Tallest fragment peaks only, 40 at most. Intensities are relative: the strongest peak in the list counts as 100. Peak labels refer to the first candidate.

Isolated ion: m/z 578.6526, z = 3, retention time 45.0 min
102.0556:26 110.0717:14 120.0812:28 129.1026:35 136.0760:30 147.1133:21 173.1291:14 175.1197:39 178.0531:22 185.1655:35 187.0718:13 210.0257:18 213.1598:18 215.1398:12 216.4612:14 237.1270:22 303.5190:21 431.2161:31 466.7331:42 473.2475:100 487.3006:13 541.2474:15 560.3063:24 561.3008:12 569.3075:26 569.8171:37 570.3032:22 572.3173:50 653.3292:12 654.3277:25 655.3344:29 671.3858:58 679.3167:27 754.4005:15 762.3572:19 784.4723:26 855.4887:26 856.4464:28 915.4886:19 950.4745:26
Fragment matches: 110.0717 is imm. H | 175.1197 is y1 | 185.1655 is int. IV-CO | 213.1598 is int. IV | 237.1270 is y5 2+ | 431.2161 is b9-H2O 2+ | 466.7331 is b10-H2O 2+ | 473.2475 is y5 | 572.3173 is y6 | 671.3858 is y7 | 679.3167 is b7 | 784.4723 is y8 | 950.4745 is b10
Candidate peptides:
1. GHSVSPNVTAIVVPGSGR - 90%
Modified residues: none | Molecular formula: C74H124N24O24 | Error: +8.0 ppm | Intensity explained: 46% | Cleavages seen: 6 of 17 | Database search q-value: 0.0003 | From protein: 3-isopropylmalate dehydratase large subunit (leuC, A0ABT6TGW5)

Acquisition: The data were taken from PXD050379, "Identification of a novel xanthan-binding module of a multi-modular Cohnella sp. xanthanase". Sample from Cohnella sp. Sample details: strain: 56 VKM B-36720; genome: JAZDQE000000000; material: culture supernatant (secretome); extract: in-gel tryptic digest. Enzymatic digestion was performed using trypsin. Spectra from Q Exactive HF, fragmentation method HCD.